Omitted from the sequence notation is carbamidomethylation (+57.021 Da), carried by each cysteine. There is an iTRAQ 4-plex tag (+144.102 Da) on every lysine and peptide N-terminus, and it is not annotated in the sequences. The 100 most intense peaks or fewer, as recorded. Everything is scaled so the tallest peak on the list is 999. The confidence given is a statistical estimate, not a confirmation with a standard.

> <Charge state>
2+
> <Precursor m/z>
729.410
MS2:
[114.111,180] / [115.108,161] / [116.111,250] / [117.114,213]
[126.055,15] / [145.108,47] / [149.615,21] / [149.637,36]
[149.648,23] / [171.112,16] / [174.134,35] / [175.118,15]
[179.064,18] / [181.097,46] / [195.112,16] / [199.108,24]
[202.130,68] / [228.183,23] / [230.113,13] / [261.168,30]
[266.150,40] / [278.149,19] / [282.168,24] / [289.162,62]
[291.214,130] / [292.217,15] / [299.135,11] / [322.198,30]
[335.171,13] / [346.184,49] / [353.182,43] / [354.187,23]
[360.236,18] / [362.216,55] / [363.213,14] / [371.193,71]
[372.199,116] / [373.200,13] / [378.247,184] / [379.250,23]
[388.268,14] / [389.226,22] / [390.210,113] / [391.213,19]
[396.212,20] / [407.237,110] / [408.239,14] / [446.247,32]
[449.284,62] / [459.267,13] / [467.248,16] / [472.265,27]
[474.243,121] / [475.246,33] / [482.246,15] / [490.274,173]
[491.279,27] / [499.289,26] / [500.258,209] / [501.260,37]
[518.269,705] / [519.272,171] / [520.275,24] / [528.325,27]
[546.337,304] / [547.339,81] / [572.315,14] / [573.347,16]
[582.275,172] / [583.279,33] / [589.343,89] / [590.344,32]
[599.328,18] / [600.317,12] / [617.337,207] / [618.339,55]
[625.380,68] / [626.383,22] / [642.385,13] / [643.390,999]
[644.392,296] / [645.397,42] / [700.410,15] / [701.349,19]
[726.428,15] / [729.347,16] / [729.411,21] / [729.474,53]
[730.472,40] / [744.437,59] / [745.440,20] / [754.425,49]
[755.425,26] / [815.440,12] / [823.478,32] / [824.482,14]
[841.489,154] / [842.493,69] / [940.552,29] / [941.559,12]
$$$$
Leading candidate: GSTQVPTPPASK, firm
Mods: only the fixed ones; Molecular formula: C58[13C]6H108N16[15N]2O20; Matched intensity: 82%; Backbone bonds with an ion: 11 of 11; Protein: Alpha-N-acetylgalactosaminide alpha-2,6-sialyltransferase 2 (St6galnac2, C0J8I2); Taxon: Mus musculus; Order taken from the database: none
Explained peaks: 643.390 y5, 518.269 b4, 546.337 y4, 644.392 y5 M+1, 116.111 tag reporter, 117.114 tag reporter, 500.258 b4-H2O, 617.337 b5, 378.247 y2, 114.111 tag reporter, 490.274 a4, 519.272 b4 M+1, 115.108 tag reporter, 841.489 y7, 291.214 y1, 372.199 b3-H2O, 390.210 b3, 589.343 a5, 547.339 y4 M+1, 842.493 y7 M+1, 202.130 b1, 625.380 y5-H2O, 289.162 b2, 449.284 y3, 744.437 y6, 618.339 b5 M+1, 362.216 a3, 145.108 tag ion, 181.097 int PT-H2O, 353.182 int PPAS, 645.397 y5 M+2, 266.150 int PPA, 501.260 b4-H2O M+1, 174.134 a1, 590.344 a5 M+1, 823.478 y7-H2O, 261.168 a2, 940.552 y8, 528.325 y4-H2O, 491.279 a4 M+1, 199.108 int PT, 520.275 b4 M+2, 379.250 y2 M+1, 626.383 y5-H2O M+1, 729.411 p^2+, 745.440 y6 M+1, 391.213 b3 M+1, 599.328 b5-H2O, 360.236 y2-H2O, 195.112 int PP, 171.112 int PT-CO, 292.217 y1 M+1, 726.428 y6-H2O, 824.482 y7-H2O M+1, 373.200 b3-H2O M+1, 230.113 int TQ, 941.559 y8 M+1, 815.440 b7

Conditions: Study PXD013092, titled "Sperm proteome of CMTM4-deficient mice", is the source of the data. Organism of origin: Mus musculus. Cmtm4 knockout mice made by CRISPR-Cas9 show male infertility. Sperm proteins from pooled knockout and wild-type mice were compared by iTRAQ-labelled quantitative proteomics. Recorded for this sample: material: sperm; itraq mix: Cmtm4 knockout and wild type. Enzyme used for proteolysis: trypsin. Acquired on Q Exactive.